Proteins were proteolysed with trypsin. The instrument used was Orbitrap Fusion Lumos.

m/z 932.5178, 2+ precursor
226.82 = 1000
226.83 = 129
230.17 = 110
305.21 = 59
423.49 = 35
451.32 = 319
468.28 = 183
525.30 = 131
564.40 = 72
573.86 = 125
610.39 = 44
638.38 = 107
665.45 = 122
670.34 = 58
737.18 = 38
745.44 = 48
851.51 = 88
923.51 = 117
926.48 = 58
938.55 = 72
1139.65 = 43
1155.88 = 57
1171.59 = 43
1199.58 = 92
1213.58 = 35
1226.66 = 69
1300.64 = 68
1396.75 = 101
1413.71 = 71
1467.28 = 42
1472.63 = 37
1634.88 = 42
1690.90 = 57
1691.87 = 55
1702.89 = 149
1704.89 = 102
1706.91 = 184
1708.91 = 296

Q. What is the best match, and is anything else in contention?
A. (+304.21)-YGLSSNSGETLK(+304.21)
Estimated probability: 0.99

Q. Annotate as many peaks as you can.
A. 305.21 [whole tag] | 451.32 [y_1] | 468.28 [b_1] | 525.30 [b_2] | 564.40 [y_2] | 610.39 [a_3] | 638.38 [b_3] | 665.45 [y_3] | 851.51 [y_5] | 923.51 [p-H2O²⁺] | 926.48 [b_6] | 938.55 [y_6] | 1171.59 [a_9] | 1199.58 [b_9] | 1226.66 [y_9] | 1300.64 [b_10] | 1396.75 [y_11] | 1413.71 [b_11]

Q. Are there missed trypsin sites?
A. No site was missed.

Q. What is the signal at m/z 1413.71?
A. The identity of the m/z 1413.71 peak is b_11: the first 11 residues (YGLSSNSGETL), charge 1+.

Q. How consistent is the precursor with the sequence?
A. The theoretical value, m/z 932.5190, yields a relative error of -1.3 ppm.

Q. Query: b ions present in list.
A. b1, b2, b3, b6, b9, b10 and b11.